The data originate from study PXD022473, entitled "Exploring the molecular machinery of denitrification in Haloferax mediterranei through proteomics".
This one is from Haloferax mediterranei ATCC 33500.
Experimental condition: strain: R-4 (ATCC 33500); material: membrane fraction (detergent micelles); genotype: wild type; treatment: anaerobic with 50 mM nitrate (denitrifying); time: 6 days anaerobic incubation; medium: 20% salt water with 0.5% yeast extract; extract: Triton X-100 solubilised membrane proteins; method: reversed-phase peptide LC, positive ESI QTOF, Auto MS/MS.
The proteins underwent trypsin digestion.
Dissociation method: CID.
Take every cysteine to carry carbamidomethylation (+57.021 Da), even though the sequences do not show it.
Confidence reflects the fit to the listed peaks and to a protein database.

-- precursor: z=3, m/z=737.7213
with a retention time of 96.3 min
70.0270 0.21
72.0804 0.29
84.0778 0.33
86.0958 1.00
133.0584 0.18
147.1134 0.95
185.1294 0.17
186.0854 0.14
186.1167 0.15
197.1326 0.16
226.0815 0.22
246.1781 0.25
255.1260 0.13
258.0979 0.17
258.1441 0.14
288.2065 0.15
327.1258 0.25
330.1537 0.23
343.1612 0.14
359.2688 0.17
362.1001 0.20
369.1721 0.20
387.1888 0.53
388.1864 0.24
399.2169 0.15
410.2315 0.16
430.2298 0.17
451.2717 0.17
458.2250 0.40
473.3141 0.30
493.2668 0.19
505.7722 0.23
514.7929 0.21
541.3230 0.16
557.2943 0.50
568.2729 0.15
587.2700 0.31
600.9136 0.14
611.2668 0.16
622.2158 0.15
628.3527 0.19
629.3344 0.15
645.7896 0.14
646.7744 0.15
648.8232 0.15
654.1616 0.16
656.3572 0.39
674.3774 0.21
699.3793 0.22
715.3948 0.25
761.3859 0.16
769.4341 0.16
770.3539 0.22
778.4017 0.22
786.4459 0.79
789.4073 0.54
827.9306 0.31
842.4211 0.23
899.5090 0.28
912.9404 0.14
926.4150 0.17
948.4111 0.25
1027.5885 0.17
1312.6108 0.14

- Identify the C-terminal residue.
  K, lysine.

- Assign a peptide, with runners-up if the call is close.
  SGLEAVVGELNDQLANQNLVK [99%]

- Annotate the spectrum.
  immonium L/I 86.0958, y_1 147.1134, y_7 786.4459, b_4 387.1888, b_6 557.2943, b_5 458.2250, b_7 656.3572, y_15(2+) 827.9306, y_4 473.3141, immonium V 72.0804, y_2 246.1781, b_9 842.4211, y_14(2+) 778.4017, b_4-H2O 369.1721, a_5 430.2298, LA internal 185.1294, y_9 1027.5885, y_3 359.2688, y_7-NH3 769.4341, LND internal 343.1612, b_3 258.1441, AN internal 186.0854